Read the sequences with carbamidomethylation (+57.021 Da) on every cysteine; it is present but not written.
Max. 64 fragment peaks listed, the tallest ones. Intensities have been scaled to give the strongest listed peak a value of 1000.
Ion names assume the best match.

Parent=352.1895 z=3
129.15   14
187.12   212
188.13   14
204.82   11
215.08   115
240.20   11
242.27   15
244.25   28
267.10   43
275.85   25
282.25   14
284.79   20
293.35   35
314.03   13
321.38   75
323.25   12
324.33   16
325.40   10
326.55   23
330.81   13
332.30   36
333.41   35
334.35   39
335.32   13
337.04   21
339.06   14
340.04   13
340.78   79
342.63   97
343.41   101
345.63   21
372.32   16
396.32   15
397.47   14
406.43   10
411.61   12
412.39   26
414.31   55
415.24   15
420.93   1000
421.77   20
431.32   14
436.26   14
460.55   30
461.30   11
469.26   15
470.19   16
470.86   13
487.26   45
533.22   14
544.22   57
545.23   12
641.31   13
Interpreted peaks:
y2: 244.25
y4: 487.26
y5: 544.22
y6^2+: 321.38
y8^2+: 420.93
b2: 215.08
b3: 343.41
b4: 414.31
b6^2+: 284.79
b7^2+: 342.63
a2: 187.12
b4 isotope: 415.24
y5 isotope: 545.23
First choice: DVKAPGDQPK
Confidence: 99%
Close rivals: n/a
Modified residues: none | Molecular formula: C45H75N13O16 | Calculated monoisotopic mass: 1053.5455 Da | Precursor mass error: +1.1 ppm | Backbone bonds with an ion: 7 of 9

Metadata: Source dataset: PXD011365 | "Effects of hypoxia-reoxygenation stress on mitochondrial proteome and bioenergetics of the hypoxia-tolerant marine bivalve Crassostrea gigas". The sample material stems from Magallana gigas. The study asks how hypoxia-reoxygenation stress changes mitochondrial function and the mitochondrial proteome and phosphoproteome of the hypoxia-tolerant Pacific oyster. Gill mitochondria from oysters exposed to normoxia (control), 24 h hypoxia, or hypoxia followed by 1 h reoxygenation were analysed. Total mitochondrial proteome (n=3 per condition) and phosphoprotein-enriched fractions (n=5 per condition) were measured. The sample: material: gill mitochondria; extract: phosphoprotein-enriched mitochondrial proteins. Enzyme used for proteolysis: trypsin. Fragment tolerance: 0.5 m/z.